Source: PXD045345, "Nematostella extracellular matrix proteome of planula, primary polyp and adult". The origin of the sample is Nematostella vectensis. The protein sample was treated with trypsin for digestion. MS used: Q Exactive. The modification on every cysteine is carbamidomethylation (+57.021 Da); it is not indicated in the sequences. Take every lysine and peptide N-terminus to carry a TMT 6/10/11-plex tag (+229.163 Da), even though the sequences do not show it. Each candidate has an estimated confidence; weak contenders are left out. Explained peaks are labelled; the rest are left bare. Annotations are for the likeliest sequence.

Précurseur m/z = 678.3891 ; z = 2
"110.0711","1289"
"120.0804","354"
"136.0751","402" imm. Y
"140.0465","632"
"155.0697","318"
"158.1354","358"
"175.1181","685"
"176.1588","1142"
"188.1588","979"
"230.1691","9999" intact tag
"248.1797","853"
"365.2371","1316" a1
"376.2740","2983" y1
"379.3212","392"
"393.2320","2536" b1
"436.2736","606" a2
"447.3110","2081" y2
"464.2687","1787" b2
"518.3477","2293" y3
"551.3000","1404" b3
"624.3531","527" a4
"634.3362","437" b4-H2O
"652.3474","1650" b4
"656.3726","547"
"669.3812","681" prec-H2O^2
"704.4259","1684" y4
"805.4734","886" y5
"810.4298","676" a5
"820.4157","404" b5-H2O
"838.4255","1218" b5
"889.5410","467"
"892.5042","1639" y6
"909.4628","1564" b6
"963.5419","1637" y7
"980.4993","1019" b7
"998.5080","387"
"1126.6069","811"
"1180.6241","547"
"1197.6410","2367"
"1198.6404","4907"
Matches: {"YASTWAAK": 0.99}
Mods: only the fixed ones
Calculated monoisotopic mass: 1354.7651 Da
Precursor error: -1.1 ppm
Explained intensity: 70%
Cleavages seen: 7 of 7
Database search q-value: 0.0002
Observed mass: 1354.764 Da
Order not fixed by the main ion series: none